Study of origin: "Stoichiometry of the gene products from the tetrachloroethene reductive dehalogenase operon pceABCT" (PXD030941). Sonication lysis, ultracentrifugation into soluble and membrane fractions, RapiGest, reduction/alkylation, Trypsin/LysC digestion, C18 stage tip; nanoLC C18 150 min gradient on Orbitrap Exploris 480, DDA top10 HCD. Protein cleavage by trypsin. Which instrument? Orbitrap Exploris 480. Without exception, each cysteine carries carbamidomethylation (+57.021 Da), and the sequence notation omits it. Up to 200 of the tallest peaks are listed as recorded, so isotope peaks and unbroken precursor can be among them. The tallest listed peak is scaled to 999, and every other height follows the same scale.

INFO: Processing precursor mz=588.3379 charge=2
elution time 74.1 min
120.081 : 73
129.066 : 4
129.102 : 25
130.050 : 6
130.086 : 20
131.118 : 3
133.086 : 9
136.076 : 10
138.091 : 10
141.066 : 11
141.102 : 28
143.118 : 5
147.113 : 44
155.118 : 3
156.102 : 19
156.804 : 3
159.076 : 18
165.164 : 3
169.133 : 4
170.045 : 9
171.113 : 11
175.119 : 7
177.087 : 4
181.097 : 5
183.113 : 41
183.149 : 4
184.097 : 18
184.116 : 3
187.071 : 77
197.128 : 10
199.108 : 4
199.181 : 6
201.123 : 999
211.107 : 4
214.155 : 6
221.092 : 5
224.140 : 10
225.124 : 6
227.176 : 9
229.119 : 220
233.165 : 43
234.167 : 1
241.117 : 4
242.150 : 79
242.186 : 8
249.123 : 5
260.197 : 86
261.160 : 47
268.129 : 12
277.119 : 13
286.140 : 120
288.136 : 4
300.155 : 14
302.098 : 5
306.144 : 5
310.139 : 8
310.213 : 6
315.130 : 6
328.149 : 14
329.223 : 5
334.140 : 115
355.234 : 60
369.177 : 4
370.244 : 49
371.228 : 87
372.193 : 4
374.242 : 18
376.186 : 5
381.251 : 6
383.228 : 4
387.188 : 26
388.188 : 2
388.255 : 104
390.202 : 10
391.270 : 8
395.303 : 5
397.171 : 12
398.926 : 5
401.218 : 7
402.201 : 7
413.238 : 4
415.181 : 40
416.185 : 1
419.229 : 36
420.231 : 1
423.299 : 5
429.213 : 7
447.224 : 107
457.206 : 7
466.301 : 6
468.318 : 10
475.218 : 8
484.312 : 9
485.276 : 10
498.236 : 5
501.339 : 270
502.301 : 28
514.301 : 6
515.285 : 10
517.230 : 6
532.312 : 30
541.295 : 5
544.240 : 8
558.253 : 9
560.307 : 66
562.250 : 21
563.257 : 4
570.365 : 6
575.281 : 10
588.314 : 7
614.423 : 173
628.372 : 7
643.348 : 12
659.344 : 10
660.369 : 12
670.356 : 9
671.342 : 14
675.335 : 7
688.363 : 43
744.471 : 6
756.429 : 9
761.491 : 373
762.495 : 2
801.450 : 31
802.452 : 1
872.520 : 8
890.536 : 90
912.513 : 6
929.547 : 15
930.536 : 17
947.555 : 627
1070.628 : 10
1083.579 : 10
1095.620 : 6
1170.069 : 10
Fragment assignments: 120.081 -> immonium F; 129.102 -> y1-H2O; 130.086 -> y1-NH3; 143.118 -> int. LG-CO; 147.113 -> y1; 159.076 -> int. GE-CO; 171.113 -> int. LG; 187.071 -> int. GE; 199.181 -> int. IL-CO; 201.123 -> a2; 211.107 -> b2-H2O; 214.155 -> int. LQ-CO; 227.176 -> int. IL; 229.119 -> b2; 233.165 -> int. FI-CO; 234.167 -> int. FI-CO iso1; 242.150 -> int. LQ; 242.186 -> y2-H2O; 249.123 -> int. EF-CO; 260.197 -> y2; 261.160 -> int. FI; 268.129 -> b3-H2O; 277.119 -> int. EF; 286.140 -> b3; 300.155 -> int. LGE; 334.140 -> int. GEF; 355.234 -> int. ILQ; 370.244 -> y3-H2O; 371.228 -> y3-NH3; 372.193 -> int. EFI-H2O; 374.242 -> int. FIL; 381.251 -> y6++; 387.188 -> a4; 388.188 -> a4 iso1; 388.255 -> y3; 390.202 -> int. EFI; 397.171 -> b4-H2O; 415.181 -> b4; 416.185 -> b4 iso1; 447.224 -> int. LGEF; 468.318 -> int. ILQL; 484.312 -> y4-NH3; 501.339 -> y4; 502.301 -> int. FILQ; 544.240 -> b5-H2O; 562.250 -> b5; 563.257 -> b5 iso1; 614.423 -> y5; 675.335 -> b6; 744.471 -> y6-NH3; 761.491 -> y6; 762.495 -> y6 iso1; 872.520 -> y7-H2O; 890.536 -> y7; 929.547 -> y8-H2O; 930.536 -> y8-NH3; 947.555 -> y8
Leading candidate: DLGEFILQLK (very high)
Cleavages seen: 8 of 9